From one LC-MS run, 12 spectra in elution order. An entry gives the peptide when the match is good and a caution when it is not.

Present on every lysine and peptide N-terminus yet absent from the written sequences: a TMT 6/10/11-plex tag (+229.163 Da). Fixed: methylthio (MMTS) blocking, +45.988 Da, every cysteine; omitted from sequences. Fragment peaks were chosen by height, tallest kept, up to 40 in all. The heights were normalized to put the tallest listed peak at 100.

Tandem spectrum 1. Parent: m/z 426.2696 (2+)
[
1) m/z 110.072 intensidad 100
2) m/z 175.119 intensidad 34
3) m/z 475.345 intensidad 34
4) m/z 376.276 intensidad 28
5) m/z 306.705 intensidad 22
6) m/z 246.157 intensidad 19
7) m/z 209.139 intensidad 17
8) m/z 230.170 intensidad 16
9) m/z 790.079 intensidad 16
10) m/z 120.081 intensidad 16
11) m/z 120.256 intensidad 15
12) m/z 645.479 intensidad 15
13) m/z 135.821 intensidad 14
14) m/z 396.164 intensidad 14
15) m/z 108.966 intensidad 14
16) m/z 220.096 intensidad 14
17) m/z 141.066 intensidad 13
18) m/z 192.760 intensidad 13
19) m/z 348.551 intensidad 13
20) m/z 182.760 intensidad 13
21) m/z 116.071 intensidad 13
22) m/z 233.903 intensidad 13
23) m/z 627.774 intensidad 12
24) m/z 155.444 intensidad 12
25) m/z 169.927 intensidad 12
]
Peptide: no peptide assigned

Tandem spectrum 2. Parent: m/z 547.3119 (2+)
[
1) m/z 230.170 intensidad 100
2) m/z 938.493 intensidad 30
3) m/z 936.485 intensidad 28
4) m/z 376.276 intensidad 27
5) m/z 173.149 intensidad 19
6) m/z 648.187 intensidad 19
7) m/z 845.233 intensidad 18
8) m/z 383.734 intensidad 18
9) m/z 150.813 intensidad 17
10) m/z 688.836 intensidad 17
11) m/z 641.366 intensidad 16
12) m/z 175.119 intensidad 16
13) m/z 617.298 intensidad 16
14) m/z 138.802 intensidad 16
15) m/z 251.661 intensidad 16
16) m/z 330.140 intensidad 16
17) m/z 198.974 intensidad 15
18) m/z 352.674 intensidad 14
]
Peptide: none found

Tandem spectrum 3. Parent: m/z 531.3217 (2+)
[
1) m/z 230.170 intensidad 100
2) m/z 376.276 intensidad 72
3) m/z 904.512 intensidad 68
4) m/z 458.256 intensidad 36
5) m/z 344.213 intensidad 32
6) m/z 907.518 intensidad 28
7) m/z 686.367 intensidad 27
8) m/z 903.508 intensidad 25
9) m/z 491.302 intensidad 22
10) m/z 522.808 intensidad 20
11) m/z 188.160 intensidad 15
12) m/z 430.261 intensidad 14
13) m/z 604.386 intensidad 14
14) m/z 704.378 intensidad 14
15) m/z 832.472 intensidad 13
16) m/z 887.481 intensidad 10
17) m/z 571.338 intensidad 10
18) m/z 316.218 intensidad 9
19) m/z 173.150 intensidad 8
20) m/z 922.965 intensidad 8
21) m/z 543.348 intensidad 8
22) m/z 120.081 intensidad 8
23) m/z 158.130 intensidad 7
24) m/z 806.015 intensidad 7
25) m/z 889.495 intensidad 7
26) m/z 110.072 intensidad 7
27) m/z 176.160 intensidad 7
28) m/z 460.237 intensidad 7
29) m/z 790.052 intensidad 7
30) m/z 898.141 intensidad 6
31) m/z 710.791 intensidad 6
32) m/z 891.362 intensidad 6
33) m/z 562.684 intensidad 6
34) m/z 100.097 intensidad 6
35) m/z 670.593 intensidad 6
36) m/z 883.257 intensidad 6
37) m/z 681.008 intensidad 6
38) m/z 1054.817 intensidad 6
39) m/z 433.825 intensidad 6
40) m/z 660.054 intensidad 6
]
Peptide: no confident match

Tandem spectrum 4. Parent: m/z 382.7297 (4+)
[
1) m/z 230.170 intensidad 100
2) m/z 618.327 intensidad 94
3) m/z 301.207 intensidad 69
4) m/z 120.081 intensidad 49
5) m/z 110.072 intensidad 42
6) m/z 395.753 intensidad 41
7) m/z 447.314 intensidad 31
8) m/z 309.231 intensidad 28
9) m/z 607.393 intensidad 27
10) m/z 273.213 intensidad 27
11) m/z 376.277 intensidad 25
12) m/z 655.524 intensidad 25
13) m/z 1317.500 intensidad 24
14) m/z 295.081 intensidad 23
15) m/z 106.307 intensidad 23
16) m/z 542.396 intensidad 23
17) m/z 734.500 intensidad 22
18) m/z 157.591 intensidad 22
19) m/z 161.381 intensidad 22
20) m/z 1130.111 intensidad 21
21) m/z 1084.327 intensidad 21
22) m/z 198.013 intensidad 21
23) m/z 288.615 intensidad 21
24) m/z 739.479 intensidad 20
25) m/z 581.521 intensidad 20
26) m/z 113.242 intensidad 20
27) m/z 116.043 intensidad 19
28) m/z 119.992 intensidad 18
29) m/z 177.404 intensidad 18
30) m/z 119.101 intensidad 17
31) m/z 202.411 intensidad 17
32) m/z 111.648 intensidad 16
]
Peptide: no peptide assigned

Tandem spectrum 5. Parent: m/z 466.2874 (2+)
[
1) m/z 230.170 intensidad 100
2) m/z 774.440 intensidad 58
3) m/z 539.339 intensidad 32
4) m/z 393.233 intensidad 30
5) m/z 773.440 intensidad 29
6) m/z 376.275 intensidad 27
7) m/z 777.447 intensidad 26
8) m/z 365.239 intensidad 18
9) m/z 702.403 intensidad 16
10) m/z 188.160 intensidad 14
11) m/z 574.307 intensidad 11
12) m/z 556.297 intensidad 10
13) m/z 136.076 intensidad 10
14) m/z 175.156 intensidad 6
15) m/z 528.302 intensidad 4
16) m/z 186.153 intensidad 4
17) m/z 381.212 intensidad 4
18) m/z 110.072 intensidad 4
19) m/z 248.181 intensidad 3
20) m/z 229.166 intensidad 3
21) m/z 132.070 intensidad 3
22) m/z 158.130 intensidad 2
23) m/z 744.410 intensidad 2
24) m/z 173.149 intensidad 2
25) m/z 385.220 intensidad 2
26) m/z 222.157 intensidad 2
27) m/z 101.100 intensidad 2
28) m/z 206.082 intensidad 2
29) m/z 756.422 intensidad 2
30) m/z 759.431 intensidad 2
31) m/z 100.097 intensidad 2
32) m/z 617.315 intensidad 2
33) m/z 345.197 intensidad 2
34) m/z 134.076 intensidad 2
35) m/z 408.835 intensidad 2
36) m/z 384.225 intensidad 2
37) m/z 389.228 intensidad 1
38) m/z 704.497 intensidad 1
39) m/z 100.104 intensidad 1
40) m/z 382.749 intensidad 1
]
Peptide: not identified

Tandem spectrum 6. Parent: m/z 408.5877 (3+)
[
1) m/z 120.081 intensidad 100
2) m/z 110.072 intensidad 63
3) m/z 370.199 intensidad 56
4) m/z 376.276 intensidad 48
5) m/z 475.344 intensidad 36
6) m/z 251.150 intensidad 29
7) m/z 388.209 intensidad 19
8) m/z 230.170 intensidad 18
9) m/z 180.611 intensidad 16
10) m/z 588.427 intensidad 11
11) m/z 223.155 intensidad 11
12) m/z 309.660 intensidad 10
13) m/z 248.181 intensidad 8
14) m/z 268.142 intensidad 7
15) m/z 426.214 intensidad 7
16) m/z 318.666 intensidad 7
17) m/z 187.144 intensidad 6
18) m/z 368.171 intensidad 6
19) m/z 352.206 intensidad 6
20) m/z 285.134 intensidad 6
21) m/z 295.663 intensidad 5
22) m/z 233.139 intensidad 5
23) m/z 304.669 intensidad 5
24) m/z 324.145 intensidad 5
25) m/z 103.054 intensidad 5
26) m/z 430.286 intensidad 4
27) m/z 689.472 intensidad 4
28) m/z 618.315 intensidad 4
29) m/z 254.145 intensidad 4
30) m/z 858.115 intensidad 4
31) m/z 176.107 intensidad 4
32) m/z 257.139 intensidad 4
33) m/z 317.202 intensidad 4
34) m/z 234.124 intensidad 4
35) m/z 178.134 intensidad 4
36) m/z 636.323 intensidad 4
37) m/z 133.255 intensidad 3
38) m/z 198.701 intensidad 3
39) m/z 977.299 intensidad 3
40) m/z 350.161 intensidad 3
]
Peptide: SMSTVLK (prob. 0.35); or SMSTVIK (prob. 0.35); or anything else (prob. 0.30)
The sequence fits with Ile and with Leu.
Annotation (top candidate):
230.170	whole tag
317.202	b1
376.276	y1
588.427	y3
618.315	b4-H2O
636.323	b4
689.472	y4

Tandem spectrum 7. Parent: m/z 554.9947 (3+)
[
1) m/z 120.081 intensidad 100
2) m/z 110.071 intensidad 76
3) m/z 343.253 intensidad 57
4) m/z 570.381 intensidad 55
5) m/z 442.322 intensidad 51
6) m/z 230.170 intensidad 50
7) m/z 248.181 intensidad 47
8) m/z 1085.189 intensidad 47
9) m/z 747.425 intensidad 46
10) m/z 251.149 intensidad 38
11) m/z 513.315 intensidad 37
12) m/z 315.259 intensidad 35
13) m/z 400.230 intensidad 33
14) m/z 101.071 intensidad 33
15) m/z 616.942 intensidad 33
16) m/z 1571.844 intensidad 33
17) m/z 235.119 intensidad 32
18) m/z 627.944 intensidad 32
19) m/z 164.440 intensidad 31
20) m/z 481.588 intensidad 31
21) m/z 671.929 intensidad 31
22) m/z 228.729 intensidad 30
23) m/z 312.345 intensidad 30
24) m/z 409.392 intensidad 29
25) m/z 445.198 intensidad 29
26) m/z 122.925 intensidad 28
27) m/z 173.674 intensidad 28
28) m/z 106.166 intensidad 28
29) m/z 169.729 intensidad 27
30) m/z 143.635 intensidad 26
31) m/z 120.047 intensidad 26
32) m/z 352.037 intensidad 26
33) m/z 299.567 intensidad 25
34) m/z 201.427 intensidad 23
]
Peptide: LVQFQAPHLAGPR (prob. 0.90)
Formula: C74[13C]4H124N21[15N]O18
Share of listed intensity explained: 45%
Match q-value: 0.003
From protein: Fumarylacetoacetate hydrolase domain containing 2A (FAHD2A, G1TPZ3)
Order taken from the database: F4-A6, P7-H8, A10-R13
Annotation:
101.071	Q immonium
110.071	H immonium
120.081	F immonium
230.170	whole tag
315.259	a1
343.253	b1
400.230	y4
442.322	b2
513.315	y5
570.381	b3
747.425	y7

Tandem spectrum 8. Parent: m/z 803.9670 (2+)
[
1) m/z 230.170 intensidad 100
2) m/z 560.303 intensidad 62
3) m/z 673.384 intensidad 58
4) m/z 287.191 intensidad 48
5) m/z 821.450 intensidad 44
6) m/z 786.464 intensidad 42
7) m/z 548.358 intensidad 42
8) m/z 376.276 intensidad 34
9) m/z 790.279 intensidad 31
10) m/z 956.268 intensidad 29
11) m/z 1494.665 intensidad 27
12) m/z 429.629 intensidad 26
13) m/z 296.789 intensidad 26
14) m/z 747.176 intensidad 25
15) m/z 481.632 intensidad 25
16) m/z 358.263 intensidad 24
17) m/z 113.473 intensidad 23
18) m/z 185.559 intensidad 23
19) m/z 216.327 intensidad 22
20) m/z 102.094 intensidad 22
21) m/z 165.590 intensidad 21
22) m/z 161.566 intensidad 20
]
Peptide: GWSIIASDATK (prob. 0.95)
Formula: C67[13C]8H121N15[15N]2O21
Share of listed intensity explained: 59%
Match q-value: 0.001
From protein: Titin (A0A5F9CAU8)
Order taken from the database: W2-S3, A6-D8, A9-T10
Annotation:
230.170	whole tag
287.191	b1
358.263	y1-H2O
376.276	y1
548.358	y3
560.303	b3
673.384	b4
786.464	b5
821.450	y6

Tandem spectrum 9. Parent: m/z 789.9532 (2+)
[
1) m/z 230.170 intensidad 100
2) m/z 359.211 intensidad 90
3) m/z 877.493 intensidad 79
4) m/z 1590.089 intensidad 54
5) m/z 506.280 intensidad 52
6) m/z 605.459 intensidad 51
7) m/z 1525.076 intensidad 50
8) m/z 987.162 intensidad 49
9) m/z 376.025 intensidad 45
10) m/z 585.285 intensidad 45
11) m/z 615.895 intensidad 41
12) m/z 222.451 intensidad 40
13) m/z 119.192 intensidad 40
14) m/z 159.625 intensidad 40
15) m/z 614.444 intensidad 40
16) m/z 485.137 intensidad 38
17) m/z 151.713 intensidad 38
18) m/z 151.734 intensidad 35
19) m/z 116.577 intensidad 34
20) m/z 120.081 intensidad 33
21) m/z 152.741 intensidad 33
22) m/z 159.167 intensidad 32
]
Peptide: EFPVPEQFK (prob. 0.60); or anything else (prob. 0.40)
Annotation:
120.081	F immonium
230.170	whole tag
359.211	b1
506.280	b2
877.493	y5

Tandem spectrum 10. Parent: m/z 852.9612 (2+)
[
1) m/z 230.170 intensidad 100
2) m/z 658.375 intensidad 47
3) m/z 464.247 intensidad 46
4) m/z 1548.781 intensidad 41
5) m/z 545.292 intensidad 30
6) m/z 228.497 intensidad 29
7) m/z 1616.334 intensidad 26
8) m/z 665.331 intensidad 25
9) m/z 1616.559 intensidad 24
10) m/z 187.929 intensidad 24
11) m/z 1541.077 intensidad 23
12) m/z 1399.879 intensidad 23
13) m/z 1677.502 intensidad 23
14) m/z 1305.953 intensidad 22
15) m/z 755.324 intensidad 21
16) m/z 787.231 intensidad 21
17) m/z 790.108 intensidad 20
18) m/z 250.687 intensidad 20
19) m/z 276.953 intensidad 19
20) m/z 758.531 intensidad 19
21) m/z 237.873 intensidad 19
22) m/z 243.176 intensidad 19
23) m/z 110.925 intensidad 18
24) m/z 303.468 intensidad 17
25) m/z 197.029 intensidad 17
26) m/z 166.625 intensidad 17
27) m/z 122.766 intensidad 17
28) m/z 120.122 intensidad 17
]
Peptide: WELLQQVDTSTR (prob. 0.80); or anything else (prob. 0.20)
Annotation:
230.170	whole tag
464.247	y4
545.292	b2
658.375	b3

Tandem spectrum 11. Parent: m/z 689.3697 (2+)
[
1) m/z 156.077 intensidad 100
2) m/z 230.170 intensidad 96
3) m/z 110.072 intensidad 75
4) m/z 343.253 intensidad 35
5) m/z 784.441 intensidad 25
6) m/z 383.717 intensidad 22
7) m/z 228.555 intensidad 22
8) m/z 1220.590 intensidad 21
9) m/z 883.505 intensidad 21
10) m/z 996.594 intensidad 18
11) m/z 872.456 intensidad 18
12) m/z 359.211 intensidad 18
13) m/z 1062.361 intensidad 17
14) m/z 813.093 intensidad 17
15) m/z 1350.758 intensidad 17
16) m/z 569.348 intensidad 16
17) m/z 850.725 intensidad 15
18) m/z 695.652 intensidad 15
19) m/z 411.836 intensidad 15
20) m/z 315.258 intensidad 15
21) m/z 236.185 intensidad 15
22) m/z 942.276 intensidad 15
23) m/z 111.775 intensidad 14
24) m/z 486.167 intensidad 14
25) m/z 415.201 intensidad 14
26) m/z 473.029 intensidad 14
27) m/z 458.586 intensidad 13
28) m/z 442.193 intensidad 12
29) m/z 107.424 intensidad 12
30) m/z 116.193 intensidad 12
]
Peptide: unknown

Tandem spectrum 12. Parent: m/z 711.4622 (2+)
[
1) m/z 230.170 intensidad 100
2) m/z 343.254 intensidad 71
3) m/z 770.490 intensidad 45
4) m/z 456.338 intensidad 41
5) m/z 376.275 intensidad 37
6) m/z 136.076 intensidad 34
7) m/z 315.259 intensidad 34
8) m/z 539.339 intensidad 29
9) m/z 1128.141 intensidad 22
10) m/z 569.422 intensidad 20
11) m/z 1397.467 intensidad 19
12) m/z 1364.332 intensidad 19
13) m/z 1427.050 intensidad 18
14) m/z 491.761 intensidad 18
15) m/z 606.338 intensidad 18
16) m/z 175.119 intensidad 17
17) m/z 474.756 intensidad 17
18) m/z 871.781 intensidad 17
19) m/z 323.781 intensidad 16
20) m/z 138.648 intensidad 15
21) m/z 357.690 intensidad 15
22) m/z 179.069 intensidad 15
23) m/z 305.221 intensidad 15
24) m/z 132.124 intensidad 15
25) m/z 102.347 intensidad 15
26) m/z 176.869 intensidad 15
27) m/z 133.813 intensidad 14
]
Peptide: LIINSLYK (prob. 0.85); or anything else (prob. 0.15)
Formula: C62[13C]8H118N12[15N]2O16
Share of listed intensity explained: 58%
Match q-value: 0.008
From protein: Endoplasmin (HSP90B1, O18750)
Order taken from the database: N4-S5
Annotation:
136.076	Y immonium
230.170	whole tag
315.259	a1
343.254	b1
376.275	y1
456.338	b2
539.339	y2
569.422	b3
770.490	b5

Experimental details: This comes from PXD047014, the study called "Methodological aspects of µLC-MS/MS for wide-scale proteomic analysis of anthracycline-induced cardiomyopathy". This one is from Oryctolagus cuniculus. The study tests whether microflow LC-MS/MS can replace nanoflow LC-MS/MS for deep TMT-based proteomics, applied to rabbit left ventricular myocardium from severe daunorubicin-induced cardiomyopathy. Three daunorubicin-treated and three saline control rabbits were TMT-labelled, pooled, and analysed after 1D or 2D (high-pH fractionation) separation. The sample: strain: New Zealand White; material: left ventricular myocardium; tmt channels: daunorubicin-treated and saline control, 3 animals each. Digestion protease: trypsin. Mass spectrometer: Q Exactive. Fragmentation method: HCD.